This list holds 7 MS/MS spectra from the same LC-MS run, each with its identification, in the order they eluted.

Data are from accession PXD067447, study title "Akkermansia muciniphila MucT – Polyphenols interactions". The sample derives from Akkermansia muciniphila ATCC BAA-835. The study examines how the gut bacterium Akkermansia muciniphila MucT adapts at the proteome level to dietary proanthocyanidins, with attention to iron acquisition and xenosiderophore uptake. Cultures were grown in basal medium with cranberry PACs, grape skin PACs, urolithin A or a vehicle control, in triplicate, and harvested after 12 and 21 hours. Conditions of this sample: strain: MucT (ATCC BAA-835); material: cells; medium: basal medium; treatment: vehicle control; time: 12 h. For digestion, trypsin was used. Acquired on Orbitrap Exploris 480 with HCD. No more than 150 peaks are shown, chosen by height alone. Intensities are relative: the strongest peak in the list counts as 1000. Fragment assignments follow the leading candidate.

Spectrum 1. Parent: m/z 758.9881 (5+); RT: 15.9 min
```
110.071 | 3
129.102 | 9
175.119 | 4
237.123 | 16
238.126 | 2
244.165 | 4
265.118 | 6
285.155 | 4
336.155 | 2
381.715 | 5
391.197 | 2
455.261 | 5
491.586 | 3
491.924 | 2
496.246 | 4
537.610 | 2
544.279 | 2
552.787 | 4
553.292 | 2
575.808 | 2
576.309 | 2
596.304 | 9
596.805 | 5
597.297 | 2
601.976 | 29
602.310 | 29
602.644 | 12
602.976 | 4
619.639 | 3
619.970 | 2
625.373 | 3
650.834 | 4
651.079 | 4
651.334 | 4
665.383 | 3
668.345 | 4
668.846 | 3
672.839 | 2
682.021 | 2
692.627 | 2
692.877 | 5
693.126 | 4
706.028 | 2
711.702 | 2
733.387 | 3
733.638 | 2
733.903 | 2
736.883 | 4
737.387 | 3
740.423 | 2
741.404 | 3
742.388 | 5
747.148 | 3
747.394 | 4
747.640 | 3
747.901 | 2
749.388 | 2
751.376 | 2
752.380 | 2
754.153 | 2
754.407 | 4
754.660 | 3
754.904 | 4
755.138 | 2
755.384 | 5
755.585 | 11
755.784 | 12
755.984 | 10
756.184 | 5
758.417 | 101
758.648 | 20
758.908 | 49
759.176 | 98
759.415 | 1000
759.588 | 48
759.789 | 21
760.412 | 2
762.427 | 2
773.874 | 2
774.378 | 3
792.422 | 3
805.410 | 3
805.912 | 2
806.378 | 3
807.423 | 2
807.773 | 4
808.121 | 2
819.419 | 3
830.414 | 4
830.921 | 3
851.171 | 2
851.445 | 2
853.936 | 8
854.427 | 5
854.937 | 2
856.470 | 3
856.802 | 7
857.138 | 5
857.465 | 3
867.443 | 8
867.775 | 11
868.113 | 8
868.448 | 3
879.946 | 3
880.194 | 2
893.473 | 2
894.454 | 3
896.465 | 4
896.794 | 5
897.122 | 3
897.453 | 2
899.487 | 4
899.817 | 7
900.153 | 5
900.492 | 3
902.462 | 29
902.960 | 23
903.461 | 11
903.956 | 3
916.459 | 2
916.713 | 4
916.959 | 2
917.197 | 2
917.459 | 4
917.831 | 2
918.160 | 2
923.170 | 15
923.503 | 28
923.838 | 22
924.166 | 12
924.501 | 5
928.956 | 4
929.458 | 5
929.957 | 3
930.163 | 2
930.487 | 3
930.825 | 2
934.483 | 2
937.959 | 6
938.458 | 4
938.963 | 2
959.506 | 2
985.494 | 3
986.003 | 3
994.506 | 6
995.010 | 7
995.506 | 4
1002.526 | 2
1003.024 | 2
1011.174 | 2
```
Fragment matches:
  244.165 y2 +PK
  455.261 y5 +PGG
  625.373 y7 +AV
  762.427 y8 +H
  381.715 y8(2+)
  899.487 y9 +H
  575.808 y12(2+) +PGP
  668.345 y14(2+) +GQ
  736.883 y15(2+) +H
  491.586 y15(3+)
  805.410 y16(2+) +H
  853.936 y17(2+) +P
  902.462 y18(2+) +P
  601.976 y18(3+)
  1002.526 y20(2+) +SI
  867.443 y25(3+)
  896.465 y26(3+) +S
  391.197 b3 +KFD
  806.378 b7
  496.246 b9(2+) +GK
  552.787 b10(2+) +L
  596.304 b11(2+) +S
  773.874 b14(2+) +PEE
  830.414 b15(2+) +L
  894.454 b16(2+) +Q
  937.959 b17(2+) +S
  994.506 b18(2+) +I
  819.419 b22(3+)
  129.102 y1-18
  544.279 b10-17(2+)
  928.956 b17-18(2+)
  929.458 b17-17(2+)
  985.494 b18-18(2+)
  755.384 precursor-18(5+)
  755.585 precursor-17(5+)
  110.071 immonium H
  491.924 y15(3+) M+1
  553.292 b10(2+) M+1
  576.309 y12(2+) M+1
  596.805 b11(2+) M+1
  602.310 y18(3+) M+1
  602.644 y18(3+) M+2
  602.976 y18(3+) M+3
  668.846 y14(2+) M+1
  737.387 y15(2+) M+1
  755.784 precursor-17(5+) M+1
  755.984 precursor-17(5+) M+2
  756.184 precursor-17(5+) M+3
  774.378 b14(2+) M+1
  805.912 y16(2+) M+1
  830.921 b15(2+) M+1
  867.775 y25(3+) M+1
  868.113 y25(3+) M+2
  868.448 y25(3+) M+3
  896.794 y26(3+) M+1
  897.122 y26(3+) M+2
  897.453 y26(3+) M+3
  900.492 y9 M+1
  902.960 y18(2+) M+1
  903.461 y18(2+) M+2
  903.956 y18(2+) M+3
  929.957 b17-17(2+) M+1
  938.458 b17(2+) M+1
  938.963 b17(2+) M+2
  986.003 b18-18(2+) M+1
  995.010 b18(2+) M+1
  995.506 b18(2+) M+2
  1003.024 y20(2+) M+1
Candidate peptides:
1. KFDKDGDGKLSPEELQSIPPHHGQPGPHHAVPGGPK (prob. 99%)
Chemical formula: C168H256N50O51 | Mass error: +1.7 ppm

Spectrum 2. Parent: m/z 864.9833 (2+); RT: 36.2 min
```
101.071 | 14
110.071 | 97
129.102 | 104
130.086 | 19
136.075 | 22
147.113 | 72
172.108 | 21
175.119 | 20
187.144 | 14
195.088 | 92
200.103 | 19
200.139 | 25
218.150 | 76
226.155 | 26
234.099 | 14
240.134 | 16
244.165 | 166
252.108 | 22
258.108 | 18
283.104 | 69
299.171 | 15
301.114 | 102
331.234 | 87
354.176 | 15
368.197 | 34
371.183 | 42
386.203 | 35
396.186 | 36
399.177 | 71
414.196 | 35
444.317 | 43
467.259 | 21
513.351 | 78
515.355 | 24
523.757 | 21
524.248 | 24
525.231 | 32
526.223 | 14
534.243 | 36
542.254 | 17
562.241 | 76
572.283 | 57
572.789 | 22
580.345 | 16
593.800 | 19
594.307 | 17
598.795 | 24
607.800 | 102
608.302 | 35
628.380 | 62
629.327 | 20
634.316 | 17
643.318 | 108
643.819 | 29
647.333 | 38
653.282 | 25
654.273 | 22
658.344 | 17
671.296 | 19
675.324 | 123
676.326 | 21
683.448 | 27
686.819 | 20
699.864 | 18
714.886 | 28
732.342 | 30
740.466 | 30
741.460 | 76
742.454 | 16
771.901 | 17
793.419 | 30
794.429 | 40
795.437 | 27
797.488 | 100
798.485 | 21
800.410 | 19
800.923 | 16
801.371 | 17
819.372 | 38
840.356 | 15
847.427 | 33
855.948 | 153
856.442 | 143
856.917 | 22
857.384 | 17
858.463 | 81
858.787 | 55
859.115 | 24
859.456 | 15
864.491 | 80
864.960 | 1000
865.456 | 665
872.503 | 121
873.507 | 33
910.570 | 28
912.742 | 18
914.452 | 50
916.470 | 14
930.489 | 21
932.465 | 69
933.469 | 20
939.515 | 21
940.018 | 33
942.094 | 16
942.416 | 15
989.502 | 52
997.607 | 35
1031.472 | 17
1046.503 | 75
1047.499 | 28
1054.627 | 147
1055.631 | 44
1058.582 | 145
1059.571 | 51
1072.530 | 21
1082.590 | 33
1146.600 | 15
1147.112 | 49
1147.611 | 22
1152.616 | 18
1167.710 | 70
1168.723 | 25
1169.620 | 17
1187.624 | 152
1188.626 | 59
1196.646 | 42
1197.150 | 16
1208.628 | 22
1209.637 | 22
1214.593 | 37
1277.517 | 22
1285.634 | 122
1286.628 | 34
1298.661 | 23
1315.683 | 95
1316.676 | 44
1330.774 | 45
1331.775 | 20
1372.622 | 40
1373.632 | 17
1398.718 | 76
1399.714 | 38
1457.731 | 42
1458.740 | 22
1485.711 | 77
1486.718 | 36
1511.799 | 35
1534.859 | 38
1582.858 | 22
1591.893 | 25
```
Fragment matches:
  147.113 y1 +K
  218.150 y2 +A
  331.234 y3 +L
  444.317 y4 +I
  515.355 y5 +A
  683.448 y7 +PA
  740.466 y8 +G
  797.488 y9 +G
  910.570 y10 +I
  997.607 y11 +S
  1054.627 y12 +G
  1167.710 y13 +L
  1330.774 y14 +Y
  1534.859 y16 +GF
  1591.893 y17 +G
  195.088 b2 +HG
  252.108 b3 +G
  399.177 b4 +F
  562.241 b5 +Y
  675.324 b6 +L
  732.342 b7 +G
  819.372 b8 +S
  932.465 b9 +I
  1046.503 b11 +GG
  523.757 b11(2+)
  572.283 b12(2+) +P
  1214.593 b13 +A
  607.800 b13(2+)
  1285.634 b14 +A
  643.318 b14(2+)
  1398.718 b15 +I
  699.864 b15(2+)
  1511.799 b16 +L
  129.102 y1-18
  130.086 y1-17
  200.139 y2-18
  234.099 b3-18
  801.371 b8-18
  914.452 b9-18
  598.795 b13-18(2+)
  634.316 b14-18(2+)
  371.183 a4
  534.243 a5
  647.333 a6
  240.134 internal PAA
  110.071 immonium H
  136.075 immonium Y
  572.789 b12(2+) M+1
  608.302 b13(2+) M+1
  643.819 b14(2+) M+1
  676.326 b6 M+1
  798.485 y9 M+1
  933.469 b9 M+1
  1047.499 b11 M+1
  1055.631 y12 M+1
  1168.723 y13 M+1
  1286.628 b14 M+1
  1331.775 y14 M+1
  1399.714 b15 M+1
Candidate peptides:
1. HGGFYLGSIGGPAAILAK (prob. 90%)
Chemical formula: C81H125N21O21 | Mass error: +9.3 ppm

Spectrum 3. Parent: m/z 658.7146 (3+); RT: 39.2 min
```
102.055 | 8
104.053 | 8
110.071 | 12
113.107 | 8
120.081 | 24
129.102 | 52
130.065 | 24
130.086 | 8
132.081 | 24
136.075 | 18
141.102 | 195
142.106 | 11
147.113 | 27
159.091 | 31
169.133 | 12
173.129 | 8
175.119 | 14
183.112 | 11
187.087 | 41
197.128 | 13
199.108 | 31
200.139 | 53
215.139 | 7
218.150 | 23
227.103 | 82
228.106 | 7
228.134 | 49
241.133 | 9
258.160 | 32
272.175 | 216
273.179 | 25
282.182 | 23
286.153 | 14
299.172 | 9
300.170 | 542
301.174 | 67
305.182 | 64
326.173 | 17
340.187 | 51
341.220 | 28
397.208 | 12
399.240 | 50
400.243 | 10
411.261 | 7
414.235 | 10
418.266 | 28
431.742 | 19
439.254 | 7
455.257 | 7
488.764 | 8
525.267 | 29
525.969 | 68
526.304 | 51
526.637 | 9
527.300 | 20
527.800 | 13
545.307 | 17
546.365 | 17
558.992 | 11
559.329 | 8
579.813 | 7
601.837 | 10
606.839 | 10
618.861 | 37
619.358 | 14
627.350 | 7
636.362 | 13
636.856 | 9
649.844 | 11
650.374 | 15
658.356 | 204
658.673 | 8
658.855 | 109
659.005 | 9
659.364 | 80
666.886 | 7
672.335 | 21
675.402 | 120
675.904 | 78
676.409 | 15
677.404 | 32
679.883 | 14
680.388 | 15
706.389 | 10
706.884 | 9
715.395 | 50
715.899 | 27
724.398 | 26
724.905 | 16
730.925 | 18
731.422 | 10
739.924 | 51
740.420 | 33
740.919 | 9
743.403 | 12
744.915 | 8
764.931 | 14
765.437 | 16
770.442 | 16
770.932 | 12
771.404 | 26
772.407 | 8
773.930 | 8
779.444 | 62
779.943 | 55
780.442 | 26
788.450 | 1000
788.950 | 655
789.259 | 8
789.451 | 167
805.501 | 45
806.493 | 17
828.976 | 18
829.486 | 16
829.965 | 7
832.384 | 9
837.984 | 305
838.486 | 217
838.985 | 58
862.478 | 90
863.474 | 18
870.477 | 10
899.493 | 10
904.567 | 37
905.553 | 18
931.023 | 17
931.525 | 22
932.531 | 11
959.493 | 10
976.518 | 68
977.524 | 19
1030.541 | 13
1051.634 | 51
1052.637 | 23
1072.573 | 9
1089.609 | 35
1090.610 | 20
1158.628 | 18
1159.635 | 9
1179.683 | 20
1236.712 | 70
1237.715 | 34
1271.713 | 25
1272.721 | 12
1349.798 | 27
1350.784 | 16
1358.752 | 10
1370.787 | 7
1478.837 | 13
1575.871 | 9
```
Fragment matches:
  147.113 y1 +K
  218.150 y2 +A
  305.182 y3 +S
  418.266 y4 +I
  546.365 y5 +K
  677.404 y6 +M
  805.501 y7 +K
  904.567 y8 +V
  1051.634 y9 +F
  1179.683 y10 +Q
  1236.712 y11 +G
  618.861 y11(2+)
  1349.798 y12 +L
  675.402 y12(2+)
  1478.837 y13 +E
  739.924 y13(2+)
  788.450 y14(2+) +P
  525.969 y14(3+)
  837.984 y15(2+) +V
  558.992 y15(3+)
  931.023 y16(2+) +W
  300.170 b2 +IW
  399.240 b3 +V
  129.102 y1-18
  130.086 y1-17
  200.139 y2-18
  666.886 y12-17(2+)
  730.925 y13-18(2+)
  779.444 y14-18(2+)
  828.976 y15-18(2+)
  870.477 b15-17(2+)
  272.175 a2
  169.133 internal VP-28
  197.128 internal VP
  199.108 internal PE-28
  227.103 internal PE
  258.160 internal WV-28
  286.153 internal WV
  299.172 internal LGQ
  326.173 internal VPE
  340.187 internal PEL
  397.208 internal PELG
  439.254 internal VPEL
  525.267 internal PELGQ
  672.335 internal PELGQF
  102.055 immonium E
  104.053 immonium M
  120.081 immonium F
  159.091 immonium W
  228.106 internal PE M+1
  273.179 a2 M+1
  301.174 b2 M+1
  400.243 b3 M+1
  526.304 y14(3+) M+1
  526.637 y14(3+) M+2
  559.329 y15(3+) M+1
  619.358 y11(2+) M+1
  675.904 y12(2+) M+1
  676.409 y12(2+) M+2
  731.422 y13-18(2+) M+1
  740.420 y13(2+) M+1
  740.919 y13(2+) M+2
  779.943 y14-18(2+) M+1
  780.442 y14-18(2+) M+2
  788.950 y14(2+) M+1
  789.451 y14(2+) M+2
  838.486 y15(2+) M+1
  838.985 y15(2+) M+2
  931.525 y16(2+) M+1
  1052.637 y9 M+1
  1237.715 y11 M+1
Candidate peptides:
1. IWVPELGQFVKMKISAK (prob. 99%)
Chemical formula: C94H152N22O22S | Mass error: +2.4 ppm

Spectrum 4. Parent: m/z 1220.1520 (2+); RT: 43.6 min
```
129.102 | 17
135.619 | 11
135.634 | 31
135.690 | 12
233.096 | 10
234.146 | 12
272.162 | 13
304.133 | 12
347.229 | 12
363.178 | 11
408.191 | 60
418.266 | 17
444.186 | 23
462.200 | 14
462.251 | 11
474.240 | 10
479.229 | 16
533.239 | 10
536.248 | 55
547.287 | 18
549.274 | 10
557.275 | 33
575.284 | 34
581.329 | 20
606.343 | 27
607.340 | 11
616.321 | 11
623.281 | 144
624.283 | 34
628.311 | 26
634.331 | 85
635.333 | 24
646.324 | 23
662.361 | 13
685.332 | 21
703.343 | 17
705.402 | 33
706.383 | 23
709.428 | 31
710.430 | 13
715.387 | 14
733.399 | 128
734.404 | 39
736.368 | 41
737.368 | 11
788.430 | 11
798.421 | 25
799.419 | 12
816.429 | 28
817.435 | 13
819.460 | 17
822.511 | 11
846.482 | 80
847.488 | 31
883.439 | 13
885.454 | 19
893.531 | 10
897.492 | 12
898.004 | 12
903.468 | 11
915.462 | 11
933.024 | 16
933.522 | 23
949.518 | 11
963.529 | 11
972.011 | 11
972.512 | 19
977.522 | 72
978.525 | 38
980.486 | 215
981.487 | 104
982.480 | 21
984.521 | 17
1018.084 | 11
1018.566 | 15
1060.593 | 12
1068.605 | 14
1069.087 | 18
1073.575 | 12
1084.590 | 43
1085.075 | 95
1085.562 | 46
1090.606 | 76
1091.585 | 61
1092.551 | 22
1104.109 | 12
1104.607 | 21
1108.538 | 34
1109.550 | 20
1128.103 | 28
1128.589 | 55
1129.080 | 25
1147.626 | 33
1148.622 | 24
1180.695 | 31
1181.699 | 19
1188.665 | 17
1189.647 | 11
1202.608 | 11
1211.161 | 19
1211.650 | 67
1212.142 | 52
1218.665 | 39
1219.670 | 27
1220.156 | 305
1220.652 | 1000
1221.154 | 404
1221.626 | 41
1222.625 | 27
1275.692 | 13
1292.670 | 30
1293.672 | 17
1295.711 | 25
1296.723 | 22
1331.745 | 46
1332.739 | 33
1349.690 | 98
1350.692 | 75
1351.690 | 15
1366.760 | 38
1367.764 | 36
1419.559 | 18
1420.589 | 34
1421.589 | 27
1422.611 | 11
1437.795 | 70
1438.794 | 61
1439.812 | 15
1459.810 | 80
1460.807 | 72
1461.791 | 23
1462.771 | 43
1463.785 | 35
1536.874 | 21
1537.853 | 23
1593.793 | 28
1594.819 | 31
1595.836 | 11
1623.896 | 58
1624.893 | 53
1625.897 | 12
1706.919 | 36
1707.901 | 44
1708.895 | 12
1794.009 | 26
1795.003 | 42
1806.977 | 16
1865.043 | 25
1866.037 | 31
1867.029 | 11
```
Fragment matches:
  347.229 y3 +TVK
  418.266 y4 +A
  581.329 y5 +Y
  709.428 y6 +K
  822.511 y7 +I
  1180.695 y11
  1295.711 y12 +D
  1366.760 y13 +A
  1437.795 y14 +A
  1536.874 y15 +V
  1623.896 y16 +S
  1794.009 y18 +GL
  897.492 y18(2+)
  1865.043 y19 +A
  933.024 y19(2+)
  1018.084 y21(2+) +GI
  1068.605 y22(2+) +T
  1104.109 y23(2+) +A
  233.096 b2 +TM
  304.133 b3 +A
  462.200 b5 +TG
  575.284 b6 +I
  646.324 b7 +A
  703.343 b8 +G
  816.429 b9 +L
  903.468 b10 +S
  1073.575 b12 +VA
  129.102 y1-18
  444.186 b5-18
  557.275 b6-18
  628.311 b7-18
  685.332 b8-18
  798.421 b9-18
  885.454 b10-18
  984.521 b11-18
  547.287 a6
  788.430 a9
  1211.161 precursor-18(2+)
  1211.650 precursor-17(2+)
  1220.156 precursor(2+)
  272.162 internal TGI
  710.430 y6 M+1
  799.419 b9-18 M+1
  817.435 b9 M+1
  933.522 y19(2+) M+1
  1104.607 y23(2+) M+1
  1181.699 y11 M+1
  1212.142 precursor-17(2+) M+1
  1296.723 y12 M+1
  1367.764 y13 M+1
  1438.794 y14 M+1
  1624.893 y16 M+1
  1625.897 y16 M+2
  1795.003 y18 M+1
  1866.037 y19 M+1
  1867.029 y19 M+2
Candidate peptides:
1. TMATGIAGLSVAADSLSAIKYATVK (prob. 90%)
Chemical formula: C107H183N27O35S | Mass error: -8.0 ppm

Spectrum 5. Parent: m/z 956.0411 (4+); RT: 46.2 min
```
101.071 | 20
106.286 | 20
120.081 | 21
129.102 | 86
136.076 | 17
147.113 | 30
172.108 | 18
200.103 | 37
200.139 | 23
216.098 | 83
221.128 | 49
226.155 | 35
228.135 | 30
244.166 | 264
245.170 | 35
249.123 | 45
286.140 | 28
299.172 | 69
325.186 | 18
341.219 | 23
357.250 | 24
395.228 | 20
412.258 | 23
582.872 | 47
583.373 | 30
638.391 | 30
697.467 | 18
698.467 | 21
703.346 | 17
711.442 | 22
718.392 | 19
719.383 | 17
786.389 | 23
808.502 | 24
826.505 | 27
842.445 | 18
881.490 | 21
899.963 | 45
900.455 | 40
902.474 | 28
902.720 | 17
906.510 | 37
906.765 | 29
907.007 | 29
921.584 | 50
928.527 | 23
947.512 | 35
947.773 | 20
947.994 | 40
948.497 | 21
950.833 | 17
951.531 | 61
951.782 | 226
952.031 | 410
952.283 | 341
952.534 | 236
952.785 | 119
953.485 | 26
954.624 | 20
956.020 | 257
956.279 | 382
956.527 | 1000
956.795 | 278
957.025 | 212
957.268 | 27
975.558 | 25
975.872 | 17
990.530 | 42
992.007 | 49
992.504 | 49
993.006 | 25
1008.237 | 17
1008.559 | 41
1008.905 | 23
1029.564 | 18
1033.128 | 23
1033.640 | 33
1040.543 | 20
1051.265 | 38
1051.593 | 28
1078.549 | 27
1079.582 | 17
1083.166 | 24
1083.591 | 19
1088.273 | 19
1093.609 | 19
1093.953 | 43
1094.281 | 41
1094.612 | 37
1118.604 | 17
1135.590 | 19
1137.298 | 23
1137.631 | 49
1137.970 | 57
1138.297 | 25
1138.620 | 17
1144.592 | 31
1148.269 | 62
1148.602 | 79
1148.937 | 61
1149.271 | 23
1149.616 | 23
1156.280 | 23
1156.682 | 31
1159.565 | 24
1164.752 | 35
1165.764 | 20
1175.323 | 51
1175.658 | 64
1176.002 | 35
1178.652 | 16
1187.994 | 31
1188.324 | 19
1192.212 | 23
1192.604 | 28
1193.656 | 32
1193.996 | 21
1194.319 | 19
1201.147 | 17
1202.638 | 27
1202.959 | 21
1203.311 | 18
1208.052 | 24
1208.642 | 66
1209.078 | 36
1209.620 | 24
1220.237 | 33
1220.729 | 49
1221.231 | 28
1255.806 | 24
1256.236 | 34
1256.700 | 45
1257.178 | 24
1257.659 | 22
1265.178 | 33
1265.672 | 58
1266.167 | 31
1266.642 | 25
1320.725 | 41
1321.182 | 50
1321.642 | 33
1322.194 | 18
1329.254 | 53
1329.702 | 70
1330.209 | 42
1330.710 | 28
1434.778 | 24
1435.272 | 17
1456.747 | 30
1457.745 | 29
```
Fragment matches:
  147.113 y1 +K
  244.166 y2 +P
  357.250 y3 +L
  697.467 y7
  826.505 y8 +E
  1164.752 y11 +PLK
  582.872 y11(2+)
  1008.237 y26(3+)
  1093.609 y28(3+) +QK
  1137.298 y29(3+) +M
  200.103 b2 +QA
  299.172 b3 +V
  412.258 b4 +L
  1079.582 b18(2+)
  1265.178 b21(2+) +ELE
  129.102 y1-18
  226.155 y2-18
  808.502 y8-18
  638.391 y12-17(2+)
  1193.656 y21-17(2+)
  395.228 b4-17
  881.490 b8-17
  1135.590 b19-17(2+)
  101.071 a1
  172.108 a2
  951.531 precursor-18(4+)
  951.782 precursor-17(4+)
  228.135 internal GVA
  341.219 internal GVAL
  136.076 immonium Y
  245.170 y2 M+1
  583.373 y11(2+) M+1
  952.031 precursor-17(4+) M+1
  952.283 precursor-17(4+) M+2
  952.534 precursor-17(4+) M+3
  1093.953 y28(3+) M+1
  1094.281 y28(3+) M+2
  1094.612 y28(3+) M+3
  1137.631 y29(3+) M+1
  1137.970 y29(3+) M+2
  1138.297 y29(3+) M+3
  1165.764 y11 M+1
  1265.672 b21(2+) M+1
  1266.167 b21(2+) M+2
Candidate peptides:
1. QAVLMQKVYLLMQQNRVNELEQPLKEGVALLPK (prob. 90%)
Chemical formula: C171H290N46O48S2 | Mass error: +6.4 ppm
Apparently also in the isolation window: VDAAAGAFVPFKLVLPLKTPIPVNFNK, charge 3, m/z 956.22; its peaks: b3 286.140, b8 703.346, y6 718.392, y8 928.527

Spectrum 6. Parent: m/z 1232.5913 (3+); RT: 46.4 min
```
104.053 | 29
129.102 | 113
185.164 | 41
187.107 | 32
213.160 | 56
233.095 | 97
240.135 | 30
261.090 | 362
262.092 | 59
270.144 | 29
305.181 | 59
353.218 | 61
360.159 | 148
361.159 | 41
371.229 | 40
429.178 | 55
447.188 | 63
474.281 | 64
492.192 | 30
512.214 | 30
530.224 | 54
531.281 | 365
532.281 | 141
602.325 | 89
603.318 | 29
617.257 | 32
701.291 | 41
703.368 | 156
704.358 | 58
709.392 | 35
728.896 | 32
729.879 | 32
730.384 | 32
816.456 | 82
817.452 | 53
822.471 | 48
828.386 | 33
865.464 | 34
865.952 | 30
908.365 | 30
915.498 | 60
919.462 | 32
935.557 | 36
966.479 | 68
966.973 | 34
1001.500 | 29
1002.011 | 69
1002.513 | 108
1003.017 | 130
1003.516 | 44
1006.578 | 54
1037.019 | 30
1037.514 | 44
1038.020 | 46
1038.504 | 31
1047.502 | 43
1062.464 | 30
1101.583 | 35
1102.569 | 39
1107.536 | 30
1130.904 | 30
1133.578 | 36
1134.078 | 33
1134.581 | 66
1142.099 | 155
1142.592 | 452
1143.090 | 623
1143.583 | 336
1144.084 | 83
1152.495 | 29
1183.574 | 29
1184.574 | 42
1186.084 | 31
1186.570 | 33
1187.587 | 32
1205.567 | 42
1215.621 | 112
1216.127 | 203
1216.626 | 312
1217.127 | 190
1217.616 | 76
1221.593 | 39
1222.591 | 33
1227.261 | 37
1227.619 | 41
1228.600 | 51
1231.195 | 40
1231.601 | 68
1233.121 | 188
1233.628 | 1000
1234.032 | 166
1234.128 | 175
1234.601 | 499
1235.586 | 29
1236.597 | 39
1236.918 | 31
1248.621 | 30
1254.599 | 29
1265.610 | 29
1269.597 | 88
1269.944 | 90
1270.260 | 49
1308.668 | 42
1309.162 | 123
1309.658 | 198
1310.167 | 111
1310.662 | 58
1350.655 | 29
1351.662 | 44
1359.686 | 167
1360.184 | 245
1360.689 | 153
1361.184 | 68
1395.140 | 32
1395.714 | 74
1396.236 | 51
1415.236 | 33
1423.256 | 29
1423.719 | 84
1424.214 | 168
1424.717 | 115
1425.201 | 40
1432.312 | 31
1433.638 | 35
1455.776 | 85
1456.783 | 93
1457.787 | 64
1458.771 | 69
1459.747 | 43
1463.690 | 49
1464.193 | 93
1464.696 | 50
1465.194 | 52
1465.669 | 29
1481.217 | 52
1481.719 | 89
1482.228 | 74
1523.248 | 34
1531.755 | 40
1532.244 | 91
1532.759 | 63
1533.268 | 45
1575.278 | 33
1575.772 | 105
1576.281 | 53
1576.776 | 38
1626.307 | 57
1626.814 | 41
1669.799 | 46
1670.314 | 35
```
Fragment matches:
  305.181 y3 +GTK
  531.281 y5 +PE
  602.325 y6 +A
  703.368 y7 +T
  816.456 y8 +I
  915.498 y9 +V
  1101.583 y10 +W
  1455.776 y13 +PKE
  1001.500 y18(2+)
  1037.019 y19(2+) +A
  1142.099 y21(2+) +PL
  1215.621 y22(2+) +F
  1308.668 y23(2+) +W
  261.090 b2 +ME
  360.159 b3 +V
  447.188 b4 +S
  908.365 b9
  129.102 y1-18
  1133.578 y21-17(2+)
  1350.655 y24-17(2+)
  429.178 b4-18
  530.224 b5-18
  617.257 b6-18
  233.095 a2
  270.144 internal TAP
  353.218 internal PLAA
  104.053 immonium M
  262.092 b2 M+1
  361.159 b3 M+1
  532.281 y5 M+1
  1037.514 y19(2+) M+1
  1038.020 y19(2+) M+2
  1134.078 y21-17(2+) M+1
  1134.581 y21-17(2+) M+2
  1216.127 y22(2+) M+1
  1216.626 y22(2+) M+2
  1217.127 y22(2+) M+3
  1309.162 y23(2+) M+1
  1309.658 y23(2+) M+2
  1310.167 y23(2+) M+3
  1456.783 y13 M+1
  1457.787 y13 M+2
Candidate peptides:
1. MEVSTSTDGATWFPLAATENMPKEWVITAPEGTK (prob. 90%)
Chemical formula: C164H251N39O54S2 | Mass error: -0.4 ppm

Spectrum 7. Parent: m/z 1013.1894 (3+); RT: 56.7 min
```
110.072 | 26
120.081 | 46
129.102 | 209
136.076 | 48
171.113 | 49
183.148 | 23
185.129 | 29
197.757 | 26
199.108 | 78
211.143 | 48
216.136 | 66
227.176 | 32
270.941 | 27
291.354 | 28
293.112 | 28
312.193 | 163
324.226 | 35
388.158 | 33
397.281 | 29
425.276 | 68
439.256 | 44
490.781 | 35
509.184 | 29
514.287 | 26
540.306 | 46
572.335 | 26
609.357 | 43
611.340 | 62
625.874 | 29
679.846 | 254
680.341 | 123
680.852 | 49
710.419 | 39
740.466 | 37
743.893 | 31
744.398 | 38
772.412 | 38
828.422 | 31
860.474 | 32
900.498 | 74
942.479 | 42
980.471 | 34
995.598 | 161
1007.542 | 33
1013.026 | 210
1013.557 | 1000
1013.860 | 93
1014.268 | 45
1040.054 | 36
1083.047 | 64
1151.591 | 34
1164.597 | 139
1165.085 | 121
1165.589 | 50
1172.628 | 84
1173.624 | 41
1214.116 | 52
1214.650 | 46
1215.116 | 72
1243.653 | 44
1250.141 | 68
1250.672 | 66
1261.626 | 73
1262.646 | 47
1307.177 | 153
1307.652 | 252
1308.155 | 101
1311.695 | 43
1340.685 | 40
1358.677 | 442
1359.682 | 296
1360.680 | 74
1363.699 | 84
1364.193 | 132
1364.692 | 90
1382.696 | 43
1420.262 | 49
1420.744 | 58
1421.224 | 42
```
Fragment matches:
  1164.597 y10
  1261.626 y11 +P
  1358.677 y12 +P
  679.846 y12(2+)
  743.893 y13(2+) +K
  1083.047 y19(2+)
  1214.116 y21(2+) +VY
  1363.699 y24(2+) +IDA
  1420.262 y25(2+) +L
  199.108 b2 +TP
  312.193 b3 +L
  425.276 b4 +I
  540.306 b5 +D
  611.340 b6 +A
  710.419 b7 +V
  1340.685 y12-18
  942.479 b9-18
  1307.177 b24-18(2+)
  1307.652 b24-17(2+)
  171.113 a2
  397.281 a4
  183.148 internal PL-28
  185.129 internal AL
  211.143 internal PL
  216.136 internal SK
  227.176 internal LI
  293.112 internal YE
  324.226 internal PLI
  439.256 internal PLID
  136.076 immonium Y
  680.341 y12(2+) M+1
  744.398 y13(2+) M+1
  1308.155 b24-17(2+) M+1
  1359.682 y12 M+1
  1360.680 y12 M+2
  1364.193 y24(2+) M+1
  1364.692 y24(2+) M+2
Candidate peptides:
1. TPLIDAVYSVLYESKPPMEALAELMTR (prob. 90%)
Chemical formula: C137H221N31O42S2 | Mass error: -2.9 ppm